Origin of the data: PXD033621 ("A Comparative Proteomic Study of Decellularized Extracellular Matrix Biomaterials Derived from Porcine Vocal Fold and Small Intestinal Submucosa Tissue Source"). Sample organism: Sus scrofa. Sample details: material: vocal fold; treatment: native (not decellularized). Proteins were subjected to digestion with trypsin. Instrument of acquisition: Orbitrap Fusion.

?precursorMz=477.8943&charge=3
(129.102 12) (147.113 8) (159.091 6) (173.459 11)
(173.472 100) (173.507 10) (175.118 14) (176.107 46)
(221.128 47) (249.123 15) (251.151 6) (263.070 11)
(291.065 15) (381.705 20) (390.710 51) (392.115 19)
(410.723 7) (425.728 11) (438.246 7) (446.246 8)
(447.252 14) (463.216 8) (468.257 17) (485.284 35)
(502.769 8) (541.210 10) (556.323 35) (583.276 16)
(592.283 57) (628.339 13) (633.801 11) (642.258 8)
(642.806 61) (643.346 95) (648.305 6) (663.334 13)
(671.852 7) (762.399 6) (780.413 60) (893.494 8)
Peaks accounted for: y1 +R (175.12); y4 +PNV (485.28); y5 +A (556.32); y6 +S (643.35); y7 +H (780.41); y7^2 (390.71); y8 +I (893.49); y8^2 (447.25); y10^2 +C(cm)E (592.28); y11^2 +T (642.81); b2 +FT (249.12); y4-NH3 (468.26); y7-H2O (762.40); y7-H2O^2 (381.71); y8-H2O^2 (438.25); y9-H2O^2 (502.77); y10-H2O^2 (583.28); y11-H2O^2 (633.80); a2 (221.13); internal IH (251.15); internal TC(cm) (263.07); internal C(cm)E (291.07); internal TC(cm)E (392.12); internal C(cm)EIH (541.21)
Top hit: FTC(cm)EIHSAPNVR
ID confidence: confident
Calculated monoisotopic mass: 1430.6612 Da; Explained intensity: 70%; Bonds covered: 8 of 11; Precursor neutral mass: 1430.661 Da; Stretches of unproven order: C3-E4, P9-V11